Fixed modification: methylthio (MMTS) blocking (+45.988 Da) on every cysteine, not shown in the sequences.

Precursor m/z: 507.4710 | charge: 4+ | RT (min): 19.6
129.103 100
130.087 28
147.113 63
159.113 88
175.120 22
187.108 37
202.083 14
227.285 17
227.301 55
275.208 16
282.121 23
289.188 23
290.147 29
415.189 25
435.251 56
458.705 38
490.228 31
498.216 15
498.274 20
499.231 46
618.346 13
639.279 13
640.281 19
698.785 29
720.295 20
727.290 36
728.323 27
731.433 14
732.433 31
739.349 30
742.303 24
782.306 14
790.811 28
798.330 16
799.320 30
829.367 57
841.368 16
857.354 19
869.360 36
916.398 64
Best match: SGVSVNSGGNSSHHSNNDDR
Est. probability: 0.90
Modified residues: none
Molecular formula: C76H119N31O35
Calculated mass: 2025.8485 Da
Precursor mass error: +3.2 ppm
Bond coverage: 7 of 19
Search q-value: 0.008
Order not shown by the fragments: S1-V5, G8-H13, S15-D18
Annotation:
* 175.120 = y1
* 290.147 = y2
* 720.295 = y6
* 857.354 = y7
* 698.785 = y13++
* 742.303 = y14++
* 799.320 = y15++
* 869.360 = b18++
* 790.811 = y15-NH3++
* 728.323 = b9-NH3
* 202.083 = internal SGG

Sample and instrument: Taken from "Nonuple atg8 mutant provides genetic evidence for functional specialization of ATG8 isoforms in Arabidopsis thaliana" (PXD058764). Organism(s): Arabidopsis thaliana. Seedlings in ½ MS or nitrogen-free ½ MS overnight, 50 µM biotin 1 h; streptavidin pull-down, on-bead trypsin digestion; nanoLC C18 120 min gradient, Orbitrap Exploris 480 DDA with FAIMS (CV −45/−60/−75 V). The sample: strain: Col-0; material: seedlings, 7-day-old; extract: streptavidin pull-down of biotinylated proteins, on-bead trypsin digest. Proteins were cut into peptides with trypsin. Instrument: Orbitrap Exploris 480 (fragmentation by HCD).